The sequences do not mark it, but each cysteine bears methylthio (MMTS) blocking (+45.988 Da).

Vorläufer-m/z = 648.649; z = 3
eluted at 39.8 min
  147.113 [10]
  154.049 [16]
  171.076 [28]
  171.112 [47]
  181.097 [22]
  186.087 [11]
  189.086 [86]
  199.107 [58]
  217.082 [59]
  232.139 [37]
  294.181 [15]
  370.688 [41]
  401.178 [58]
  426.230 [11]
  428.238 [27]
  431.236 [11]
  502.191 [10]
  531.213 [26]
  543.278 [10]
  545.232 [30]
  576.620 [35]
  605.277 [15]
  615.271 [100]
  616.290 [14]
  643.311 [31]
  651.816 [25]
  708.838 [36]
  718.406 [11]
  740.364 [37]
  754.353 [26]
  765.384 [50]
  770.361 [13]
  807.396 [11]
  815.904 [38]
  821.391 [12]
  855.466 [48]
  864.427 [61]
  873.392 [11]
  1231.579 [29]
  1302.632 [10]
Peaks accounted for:
147.11,y1
718.41,y6
855.47,y7
428.24,y7++
1231.58,y11
1302.63,y12
651.82,y12++
708.84,y13++
765.38,y14++
815.90,y15++
864.43,y16++
576.62,y16+++
217.08,b2
643.31,y12-NH3++
807.40,y15-NH3++
189.09,a2
171.11,internal-PT-CO
181.10,internal-PT-H2O
186.09,internal-NA
199.11,internal-PT
Possible sequences:
1) SEPTLNASSSDHKENSLK, 99%
PTMs: none | Chemical formula: C79H130N24O33 | Monoisotopic mass: 1942.9232 Da | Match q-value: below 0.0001 | From protein: Transcriptional activator of sulfur metabolism MET4 (MET4, P32389) | Species: Saccharomyces cerevisiae | Order not shown by the fragments: S1-E2, S8-D11, K13-L17

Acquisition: Sample organism: Saccharomyces cerevisiae. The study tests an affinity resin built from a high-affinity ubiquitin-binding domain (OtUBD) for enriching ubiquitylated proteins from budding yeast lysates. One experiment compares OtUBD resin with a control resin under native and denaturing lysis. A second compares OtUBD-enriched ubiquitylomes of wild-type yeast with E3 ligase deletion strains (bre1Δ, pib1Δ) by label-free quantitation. Conditions of this sample: material: whole cell lysate, affinity pulldown eluate; medium: YPD; time: mid-exponential phase. Proteins were cut into peptides with trypsin. The peptides were measured on Q Exactive.